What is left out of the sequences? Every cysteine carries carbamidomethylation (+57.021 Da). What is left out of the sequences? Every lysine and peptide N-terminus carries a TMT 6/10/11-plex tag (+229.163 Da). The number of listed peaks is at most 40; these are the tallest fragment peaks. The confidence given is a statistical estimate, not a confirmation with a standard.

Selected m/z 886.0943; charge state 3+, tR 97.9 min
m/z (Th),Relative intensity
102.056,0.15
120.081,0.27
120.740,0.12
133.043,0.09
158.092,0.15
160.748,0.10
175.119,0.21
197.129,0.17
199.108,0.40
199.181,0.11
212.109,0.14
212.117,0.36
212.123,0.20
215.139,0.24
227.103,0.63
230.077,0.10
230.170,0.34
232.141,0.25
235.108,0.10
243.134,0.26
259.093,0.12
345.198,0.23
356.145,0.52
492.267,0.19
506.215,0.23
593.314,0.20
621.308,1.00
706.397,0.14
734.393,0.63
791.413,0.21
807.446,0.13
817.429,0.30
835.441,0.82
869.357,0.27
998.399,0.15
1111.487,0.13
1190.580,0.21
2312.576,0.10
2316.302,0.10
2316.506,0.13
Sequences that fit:
1) DFELTPEEIEIIESFECNGR	0.99
Modifications: only the fixed ones
Precursor error: +1.3 ppm
Matched intensity: 84%
Backbone bonds with an ion: 12 of 19
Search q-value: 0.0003
Protein: Aldo-keto reductase 1B (Ar1, M9PF61)
Location: 311-330
Organism: Drosophila melanogaster
Peptide ends: one end was not made by the enzyme
Residues whose order the peaks leave open: P6-E8, I9-I11, S14-E16, C17-N18
Peaks accounted for:
| m/z | ion |
|---|---|
| 102.056 | imm(E) |
| 120.081 | imm(F) |
| 133.043 | imm(C(cam)) |
| 158.092 | y1-NH3 |
| 175.119 | y1 |
| 197.129 | internal LT-H2O |
| 199.108 | internal TP |
| 215.139 | internal LT |
| 227.103 | internal PE |
| 230.170 | tag ion |
| 232.141 | y2 |
| 235.108 | internal SF |
| 243.134 | internal EL |
| 259.093 | internal EE |
| 345.198 | b1 |
| 356.145 | internal PEE |
| 492.267 | b2 |
| 506.215 | y4 |
| 593.314 | a3 |
| 621.308 | b3 |
| 706.397 | a4 |
| 734.393 | b4 |
| 807.446 | a5 |
| 817.429 | b5-H2O |
| 835.441 | b5 |
| 869.357 | y7 |
| 998.399 | y8 |
| 1111.487 | y9 |
| 1190.580 | b8 |

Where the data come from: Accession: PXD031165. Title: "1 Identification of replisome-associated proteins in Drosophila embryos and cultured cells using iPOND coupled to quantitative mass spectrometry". Derived from Drosophila melanogaster. Conditions of this sample: material: whole embryos; time: 3-5 h after egg laying (post-MZT); extract: iPOND streptavidin pull-down of EdU-labelled nascent chromatin; multiplexed conditions: EdU pulse and thymidine chase replicates. The protease used was trypsin. Fragmented by HCD.